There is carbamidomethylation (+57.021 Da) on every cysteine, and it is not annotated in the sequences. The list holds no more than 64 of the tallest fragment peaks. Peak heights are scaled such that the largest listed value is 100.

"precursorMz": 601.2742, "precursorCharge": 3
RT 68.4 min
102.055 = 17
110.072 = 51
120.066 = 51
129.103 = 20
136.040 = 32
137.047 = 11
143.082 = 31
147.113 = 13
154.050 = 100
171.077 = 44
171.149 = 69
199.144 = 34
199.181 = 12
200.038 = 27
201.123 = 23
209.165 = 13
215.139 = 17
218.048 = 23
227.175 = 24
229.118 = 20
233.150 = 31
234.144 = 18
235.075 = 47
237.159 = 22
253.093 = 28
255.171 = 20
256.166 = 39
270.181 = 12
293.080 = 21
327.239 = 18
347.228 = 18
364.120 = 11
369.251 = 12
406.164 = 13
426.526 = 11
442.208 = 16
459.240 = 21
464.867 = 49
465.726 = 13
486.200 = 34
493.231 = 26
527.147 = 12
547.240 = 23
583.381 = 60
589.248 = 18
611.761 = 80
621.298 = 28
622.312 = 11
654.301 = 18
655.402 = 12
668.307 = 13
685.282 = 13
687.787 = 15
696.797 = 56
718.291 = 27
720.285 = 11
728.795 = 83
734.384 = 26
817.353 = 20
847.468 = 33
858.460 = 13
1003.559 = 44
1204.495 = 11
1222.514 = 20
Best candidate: SM[Oxidation]EM[Dioxidation]LVEHQAHDILT
Estimated probability: 0.90
Elemental formula: C74H120N20O28S2
Intensity explained: 22%
Measured neutral mass: 1800.801 Da
Peaks accounted for:
102.055,y1-18
110.072,H immonium
120.066,y1
171.077,b2-64
215.139,y2-18
233.150,y2
235.075,b2
364.120,b3
527.147,b4
720.285,b12-17^2+
728.795,b12^2+
1204.495,b10

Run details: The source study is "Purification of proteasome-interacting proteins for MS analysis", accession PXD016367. The sample was obtained from Homo sapiens. Recorded for this sample: strain: HCT116; material: cells; genotype: PSMD6-EGFP-3xFLAG knock-in (homozygous); treatment: formaldehyde cross-linking 0.2%; extract: anti-FLAG pull-down, FLAG peptide elution. Proteins were digested with trypsin. Instrument: Q Exactive, HCD.